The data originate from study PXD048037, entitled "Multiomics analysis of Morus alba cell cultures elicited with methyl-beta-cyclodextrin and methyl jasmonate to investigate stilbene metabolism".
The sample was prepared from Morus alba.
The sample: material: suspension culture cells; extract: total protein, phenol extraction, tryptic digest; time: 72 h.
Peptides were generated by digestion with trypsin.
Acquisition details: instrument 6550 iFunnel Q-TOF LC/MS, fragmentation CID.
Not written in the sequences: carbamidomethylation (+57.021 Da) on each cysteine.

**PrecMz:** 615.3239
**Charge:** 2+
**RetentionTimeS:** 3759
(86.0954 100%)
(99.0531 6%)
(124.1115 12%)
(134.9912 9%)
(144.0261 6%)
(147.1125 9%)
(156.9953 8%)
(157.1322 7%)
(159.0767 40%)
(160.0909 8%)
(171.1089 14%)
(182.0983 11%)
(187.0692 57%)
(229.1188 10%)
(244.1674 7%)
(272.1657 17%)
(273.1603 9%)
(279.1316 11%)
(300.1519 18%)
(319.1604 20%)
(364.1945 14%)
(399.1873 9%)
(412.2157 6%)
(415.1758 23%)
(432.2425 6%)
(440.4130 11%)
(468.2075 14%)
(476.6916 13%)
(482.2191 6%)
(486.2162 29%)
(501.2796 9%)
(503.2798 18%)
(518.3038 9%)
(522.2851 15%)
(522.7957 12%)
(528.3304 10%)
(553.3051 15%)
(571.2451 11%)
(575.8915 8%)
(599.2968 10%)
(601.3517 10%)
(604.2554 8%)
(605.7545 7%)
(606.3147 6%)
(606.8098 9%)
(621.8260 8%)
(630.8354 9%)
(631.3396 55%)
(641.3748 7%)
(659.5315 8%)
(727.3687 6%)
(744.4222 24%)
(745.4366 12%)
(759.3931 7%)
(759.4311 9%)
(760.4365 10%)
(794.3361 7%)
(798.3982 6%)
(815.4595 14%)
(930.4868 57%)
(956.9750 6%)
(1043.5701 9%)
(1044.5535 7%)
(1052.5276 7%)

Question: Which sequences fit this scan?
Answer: DALDAIQALDGK (confidence 99%)

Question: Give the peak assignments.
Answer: 86.0954 = imm. L/I | 147.1125 = y(1) | 159.0767 = a(2) | 187.0692 = b(2) | 229.1188 = internal LD | 300.1519 = b(3) | 319.1604 = y(3) | 415.1758 = b(4) | 432.2425 = y(4) | 468.2075 = b(5)-H2O | 486.2162 = b(5) | 503.2798 = y(5) | 522.2851 = y(10) 2+ | 599.2968 = b(6) | 606.3147 = precursor-H2O 2+ | 606.8098 = precursor-NH3 2+ | 631.3396 = y(6) | 727.3687 = b(7) | 744.4222 = y(7) | 798.3982 = b(8) | 815.4595 = y(8) | 930.4868 = y(9) | 1043.5701 = y(10)

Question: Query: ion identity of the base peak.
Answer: The ion observed at m/z 86.0954 is imm. L/I. It represents the immonium ion of leucine or isoleucine.

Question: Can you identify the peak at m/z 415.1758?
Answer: The peak at m/z 415.1758 comes from b(4), that is, the first 4 residues (DALD), charge 1+.

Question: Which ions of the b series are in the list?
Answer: b2, b3, b4, b5, b6, b7 and b8.